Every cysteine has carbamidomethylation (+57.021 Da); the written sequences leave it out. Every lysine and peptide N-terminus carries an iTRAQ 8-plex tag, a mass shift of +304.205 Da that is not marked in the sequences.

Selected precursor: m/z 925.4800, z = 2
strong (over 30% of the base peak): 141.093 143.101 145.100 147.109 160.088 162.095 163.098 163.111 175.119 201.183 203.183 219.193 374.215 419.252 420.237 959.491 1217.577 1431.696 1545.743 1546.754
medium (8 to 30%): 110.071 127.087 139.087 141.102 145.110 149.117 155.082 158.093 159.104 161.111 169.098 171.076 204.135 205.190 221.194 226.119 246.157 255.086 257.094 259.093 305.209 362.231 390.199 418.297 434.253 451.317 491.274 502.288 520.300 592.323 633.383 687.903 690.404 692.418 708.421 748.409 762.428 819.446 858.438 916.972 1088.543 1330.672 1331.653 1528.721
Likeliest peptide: NTIEETGNLAEQAR (confidence 0.99)
Modified residues: only the fixed ones | Molecular formula: C69[13C]7H128N23[15N]O29 | Calculated monoisotopic mass: 1848.9484 Da | Error: -1.6 ppm | Explained intensity: 24% | Bonds covered: 9 of 13 | Precursor neutral mass: 1848.945 Da | Order not shown by the fragments: G7-E11
Assigned peaks: y1 at 175.119 | y2 at 246.157 | y3 at 374.215 | y8 at 858.438 | y9 at 959.491 | y10 at 1088.543 | y11 at 1217.577 | y12 at 1330.672 | y13 at 1431.696 | b1 at 419.252 | b2 at 520.300 | b3 at 633.383 | b4 at 762.428 | y1-NH3 at 158.093 | b2-H2O at 502.288 | prec-NH3 2+ at 916.972

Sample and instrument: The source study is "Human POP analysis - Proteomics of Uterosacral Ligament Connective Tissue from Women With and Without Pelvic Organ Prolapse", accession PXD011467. Material from Homo sapiens was analysed. Sample conditions: material: uterosacral ligament connective tissue. Digested with trypsin. Recorded on Q Exactive.